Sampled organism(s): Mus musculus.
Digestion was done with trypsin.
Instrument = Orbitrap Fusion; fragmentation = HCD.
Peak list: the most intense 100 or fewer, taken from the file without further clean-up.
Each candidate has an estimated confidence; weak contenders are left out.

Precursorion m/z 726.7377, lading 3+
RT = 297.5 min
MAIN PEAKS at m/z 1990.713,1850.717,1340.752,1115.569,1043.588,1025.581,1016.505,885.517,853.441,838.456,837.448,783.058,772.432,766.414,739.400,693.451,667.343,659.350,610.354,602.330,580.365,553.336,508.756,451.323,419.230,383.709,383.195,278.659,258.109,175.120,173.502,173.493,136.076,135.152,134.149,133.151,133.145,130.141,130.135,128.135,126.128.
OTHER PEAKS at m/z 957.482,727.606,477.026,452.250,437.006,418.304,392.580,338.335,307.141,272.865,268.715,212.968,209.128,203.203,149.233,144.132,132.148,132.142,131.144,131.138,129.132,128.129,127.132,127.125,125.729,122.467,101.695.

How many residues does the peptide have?
13 residues long.

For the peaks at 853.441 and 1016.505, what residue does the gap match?
Peak-to-peak difference 163.064; matches tyrosine (Y), residue mass 163.063.

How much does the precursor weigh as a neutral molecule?
Subtract 1.00728 from the m/z and multiply the result by 3: 2177.191 Da.

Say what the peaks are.
y1 +K(+304.21)	451.323
y2 +E	580.365
y3 +L	693.451
b2 +(+304.21)-TF	553.336
b3 +G	610.354
b4 +E	739.400
b5 +N	853.441
b6 +Y	1016.505
b7 +V	1115.569
immonium Y	136.076
tag reporter	126.128
tag reporter	127.125
tag reporter	127.132
tag reporter	128.129
tag reporter	128.135
tag reporter	129.132
tag reporter	130.135
tag reporter	130.141
tag reporter	131.138
tag reporter	131.144
tag reporter	132.142
tag reporter	132.148
tag reporter	133.145
tag reporter	133.151
tag reporter	134.149
tag reporter	135.152

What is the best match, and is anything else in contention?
{"(+304.21)-TFGENYVQELLEK(+304.21)": 0.99}
Probable second peptide in the scan: (+304.21)-M(+15.99)SQVAPSLSALIGEAVGAR (3+, m/z 726.40): y1 175.120, y6 602.330, y7 659.350, b3 667.343, b4 766.414, y8 772.432, b5 837.448, y9 885.517, y11 1043.588, y14 1340.752